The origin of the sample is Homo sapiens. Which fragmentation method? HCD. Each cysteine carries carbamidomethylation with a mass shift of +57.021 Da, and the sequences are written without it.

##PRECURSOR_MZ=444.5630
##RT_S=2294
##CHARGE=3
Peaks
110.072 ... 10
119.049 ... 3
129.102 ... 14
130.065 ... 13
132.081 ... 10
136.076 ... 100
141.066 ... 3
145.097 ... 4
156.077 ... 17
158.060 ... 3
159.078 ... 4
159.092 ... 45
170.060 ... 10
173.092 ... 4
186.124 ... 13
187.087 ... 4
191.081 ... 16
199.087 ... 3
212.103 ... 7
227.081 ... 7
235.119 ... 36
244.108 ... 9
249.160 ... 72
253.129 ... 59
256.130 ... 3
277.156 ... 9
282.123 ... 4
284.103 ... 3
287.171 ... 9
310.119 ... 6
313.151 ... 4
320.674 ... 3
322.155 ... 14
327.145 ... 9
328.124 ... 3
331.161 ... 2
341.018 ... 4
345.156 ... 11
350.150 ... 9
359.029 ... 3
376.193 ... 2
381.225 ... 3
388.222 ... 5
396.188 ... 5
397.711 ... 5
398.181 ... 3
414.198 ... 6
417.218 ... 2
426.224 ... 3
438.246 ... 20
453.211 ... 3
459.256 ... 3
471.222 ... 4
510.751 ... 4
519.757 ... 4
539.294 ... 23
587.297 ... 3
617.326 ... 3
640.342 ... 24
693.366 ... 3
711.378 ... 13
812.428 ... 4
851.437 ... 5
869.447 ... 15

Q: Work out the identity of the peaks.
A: 156.077 = y(1) +H, 253.129 = y(2) +P, 381.225 = y(3) +K, 438.246 = y(4) +G, 539.294 = y(5) +T, 640.342 = y(6) +T, 320.674 = y(6)²⁺, 711.378 = y(7) +A, 812.428 = y(8) +T, 869.447 = y(9) +G, 277.156 = b(2) +IY, 235.119 = y(2)-H2O, 693.366 = y(7)-H2O, 397.711 = y(8)-H2O²⁺, 851.437 = y(9)-H2O, 426.224 = y(9)-H2O²⁺, 519.757 = y(10)-NH3²⁺, 249.160 = a(2), 141.066 = internal GT-H2O, 145.097 = internal TA-CO, 159.078 = internal GT, 173.092 = internal TA, 186.124 = internal GK, 244.108 = internal WG, 287.171 = internal TGK, 322.155 = internal YW-CO, 327.145 = internal WGT-H2O, 331.161 = internal GTAT, 345.156 = internal WGT, 350.150 = internal YW, 388.222 = internal TTGK, 110.072 = imm H, 136.076 = imm Y, 159.092 = imm W

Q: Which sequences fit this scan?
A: IYWGTATTGKPH (prob. 99%)

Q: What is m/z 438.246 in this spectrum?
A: The ion at m/z 438.246 is y(4), corresponding to the last 4 residues (GKPH), charge 1+.

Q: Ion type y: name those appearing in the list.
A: y1, y2, y3, y4, y5, y6, y7, y8 and y9.

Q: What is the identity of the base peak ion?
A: Ion: imm Y. m/z: 136.076. Corresponds to the immonium ion of tyrosine.